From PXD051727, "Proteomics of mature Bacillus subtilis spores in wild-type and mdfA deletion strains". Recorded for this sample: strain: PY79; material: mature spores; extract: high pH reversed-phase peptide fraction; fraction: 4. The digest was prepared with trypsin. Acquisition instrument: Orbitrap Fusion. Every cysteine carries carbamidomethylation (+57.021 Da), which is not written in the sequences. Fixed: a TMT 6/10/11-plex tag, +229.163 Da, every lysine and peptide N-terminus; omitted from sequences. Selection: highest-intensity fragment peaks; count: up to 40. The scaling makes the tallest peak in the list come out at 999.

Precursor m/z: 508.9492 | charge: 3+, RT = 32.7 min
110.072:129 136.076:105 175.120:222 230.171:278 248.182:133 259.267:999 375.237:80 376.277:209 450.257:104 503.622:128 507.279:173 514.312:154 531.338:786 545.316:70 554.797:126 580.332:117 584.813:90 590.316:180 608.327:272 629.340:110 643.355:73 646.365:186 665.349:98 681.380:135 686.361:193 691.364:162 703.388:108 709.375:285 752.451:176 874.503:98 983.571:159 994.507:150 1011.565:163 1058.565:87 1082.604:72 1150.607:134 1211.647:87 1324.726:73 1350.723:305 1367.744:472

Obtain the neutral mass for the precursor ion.
Take the m/z, subtract 1.00728, multiply what remains by 3, and you get 1523.826 Da.

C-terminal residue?
Arginine [R].

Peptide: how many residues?
Number of residues: 12.

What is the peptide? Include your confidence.
  GYGTTLGN[Deamidated]SLRR: high

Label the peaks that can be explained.
175.12 y1 | 531.34 y4 | 646.37 y5 | 703.39 y6 | 450.26 b2 | 507.28 b3 | 608.33 b4 | 709.38 b5 | 994.51 b8 | 1350.72 b11 | 514.31 y4-NH3 | 629.34 y5-NH3 | 686.36 y6-NH3 | 1058.57 y10-NH3 | 590.32 b4-H2O | 691.36 b5-H2O | 580.33 a4 | 681.38 a5 | 136.08 Imm-Y | 230.17 intact tag